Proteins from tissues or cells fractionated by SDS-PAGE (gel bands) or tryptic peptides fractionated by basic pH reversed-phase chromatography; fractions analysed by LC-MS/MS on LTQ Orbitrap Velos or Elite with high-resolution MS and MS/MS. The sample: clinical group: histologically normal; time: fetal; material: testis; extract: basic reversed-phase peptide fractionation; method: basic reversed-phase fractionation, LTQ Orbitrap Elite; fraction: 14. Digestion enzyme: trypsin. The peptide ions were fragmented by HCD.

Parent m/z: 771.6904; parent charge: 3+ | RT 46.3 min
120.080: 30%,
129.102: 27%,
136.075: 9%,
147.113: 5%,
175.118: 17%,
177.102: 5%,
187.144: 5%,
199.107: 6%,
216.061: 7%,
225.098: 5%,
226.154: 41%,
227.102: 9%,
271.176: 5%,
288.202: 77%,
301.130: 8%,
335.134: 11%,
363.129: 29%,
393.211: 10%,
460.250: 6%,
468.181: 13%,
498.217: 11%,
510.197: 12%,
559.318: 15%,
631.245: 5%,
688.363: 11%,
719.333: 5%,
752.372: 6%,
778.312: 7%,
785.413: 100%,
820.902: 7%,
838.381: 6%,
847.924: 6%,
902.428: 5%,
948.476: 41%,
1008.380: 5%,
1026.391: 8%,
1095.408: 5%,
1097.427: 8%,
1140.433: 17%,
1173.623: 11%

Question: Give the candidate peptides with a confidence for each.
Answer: (+43.01)-GDFFYHSENPKYPEVGDLR
ID confidence: secure, 99%

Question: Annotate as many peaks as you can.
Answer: 175.12 -> y1 | 288.20 -> y2 | 460.25 -> y4 | 559.32 -> y5 | 688.36 -> y6 | 785.41 -> y7 | 393.21 -> y7 2+ | 948.48 -> y8 | 1173.62 -> y10 | 752.37 -> y13 2+ | 820.90 -> y14 2+ | 902.43 -> y15 2+ | 216.06 -> b2 | 363.13 -> b3 | 510.20 -> b4 | 1026.39 -> b8 | 1140.43 -> b9 | 271.18 -> y2-NH3 | 1008.38 -> b8-H2O | 335.13 -> a3 | 199.11 -> internal PE-CO | 225.10 -> internal HS | 226.15 -> internal PK | 227.10 -> internal PE | 301.13 -> internal YH | 468.18 -> internal HSEN | 498.22 -> internal PEVGD | 120.08 -> immonium F | 136.08 -> immonium Y

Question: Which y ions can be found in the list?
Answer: y1, y2, y4, y5, y6, y7, y8, y10, y13, y14 and y15.

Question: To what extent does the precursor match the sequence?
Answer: The error is -0.2 ppm, given a calculated m/z of 771.6905.

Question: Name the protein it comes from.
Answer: Transmembrane protein 43 (TMEM43, Q9BTV4), residues 222 to 240.

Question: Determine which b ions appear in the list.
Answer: b2, b3, b4, b8 and b9.